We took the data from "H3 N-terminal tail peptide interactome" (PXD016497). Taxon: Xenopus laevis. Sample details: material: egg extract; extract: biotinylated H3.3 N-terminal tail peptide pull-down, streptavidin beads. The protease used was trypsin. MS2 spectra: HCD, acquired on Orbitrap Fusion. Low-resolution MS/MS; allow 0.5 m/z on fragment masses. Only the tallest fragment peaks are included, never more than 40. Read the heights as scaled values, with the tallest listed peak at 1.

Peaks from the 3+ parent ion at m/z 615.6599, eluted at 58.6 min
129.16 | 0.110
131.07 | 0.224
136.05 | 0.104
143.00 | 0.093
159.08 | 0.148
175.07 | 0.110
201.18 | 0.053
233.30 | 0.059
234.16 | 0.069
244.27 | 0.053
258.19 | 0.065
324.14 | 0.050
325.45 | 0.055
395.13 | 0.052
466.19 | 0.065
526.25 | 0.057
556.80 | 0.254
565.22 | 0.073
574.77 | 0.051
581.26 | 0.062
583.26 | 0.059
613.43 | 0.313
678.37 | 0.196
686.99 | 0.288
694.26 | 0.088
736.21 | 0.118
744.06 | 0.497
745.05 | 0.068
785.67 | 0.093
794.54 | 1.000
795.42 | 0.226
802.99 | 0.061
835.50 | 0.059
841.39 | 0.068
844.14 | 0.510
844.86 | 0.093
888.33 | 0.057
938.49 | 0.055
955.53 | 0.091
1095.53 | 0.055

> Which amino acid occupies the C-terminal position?
The residue is arginine (R).

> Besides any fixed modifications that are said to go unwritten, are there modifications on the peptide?
Modifications to report: none.

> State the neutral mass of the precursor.
1843.958 Da = 3 × (m/z − 1.00728).

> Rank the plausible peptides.
* SAVTNFIGRYPLSYTR, 99%

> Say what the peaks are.
y13++ (794.54); y14++ (844.14); y12++ (744.06); y10++ (613.43); y11++ (686.99); y9++ (556.80); a2 (131.07); b2 (159.08); y6 (736.21); y1 (175.07); immonium Y (136.05); b14++ or y13-H2O++ (785.67); y4 (526.25); y9-NH3 (1095.53)

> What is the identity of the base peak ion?
m/z 794.54 is due to y13++, that is, the last 13 residues (TNFIGRYPLSYTR), charge 2+.

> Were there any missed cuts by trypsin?
The missed-cleavage count is 1, with no cut after R9.

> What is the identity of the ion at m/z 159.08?
Ion b2 is the peak at m/z 159.08: the first 2 residues (SA), charge 1+.